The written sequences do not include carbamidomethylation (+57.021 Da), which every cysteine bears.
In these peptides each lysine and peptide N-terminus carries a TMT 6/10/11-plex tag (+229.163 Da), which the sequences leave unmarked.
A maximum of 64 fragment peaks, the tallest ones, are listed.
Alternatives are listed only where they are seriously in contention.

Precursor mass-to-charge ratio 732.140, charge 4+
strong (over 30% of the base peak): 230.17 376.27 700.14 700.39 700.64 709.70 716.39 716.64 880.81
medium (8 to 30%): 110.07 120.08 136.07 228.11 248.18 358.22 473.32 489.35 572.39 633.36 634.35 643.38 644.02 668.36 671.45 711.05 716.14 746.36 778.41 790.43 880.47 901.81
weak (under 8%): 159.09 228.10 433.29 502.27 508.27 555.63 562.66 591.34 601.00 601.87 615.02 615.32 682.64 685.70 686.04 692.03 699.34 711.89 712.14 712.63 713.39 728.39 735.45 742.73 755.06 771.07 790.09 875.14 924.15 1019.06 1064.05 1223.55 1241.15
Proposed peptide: QAGEMIREALKNEM[Oxidation]DVM[Oxidation]IK
Confidence in the match: highly likely, 90%
Elemental formula: C116[13C]12H220N29[15N]3O38S3
Matched intensity: 29%
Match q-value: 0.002
Source protein: Inositol monophosphatase 1 (Impa1, O55023)
Order not shown by the fragments: A2-E4, I6-R7, E8-K11, N12-D15, V16-M17
Annotation: 230.17 tag ion, 358.22 b1, 376.27 y1, 489.35 y2, 508.27 b7^2, 562.66 b11^3, 572.39 y3-CH4SO, 615.32 b4, 671.45 y4-CH4SO, 716.14 precursor-CH4SO^4, 716.39 precursor-CH4SO^4+i, 716.64 precursor-CH4SO^4+2i, 735.45 y4, 746.36 b5, 771.07 y15^3, 790.43 y9-H2O^2, 1223.55 y8-NH3

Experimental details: Taxon: Mus musculus. Sample details: run type: fraction series; material: striatum; mixed conditions: vehicle + L-dopa and sitagliptin + L-dopa; fraction: fraction 07. Proteolysis was carried out with trypsin. Instrument: Orbitrap Exploris 240; fragmentation: HCD.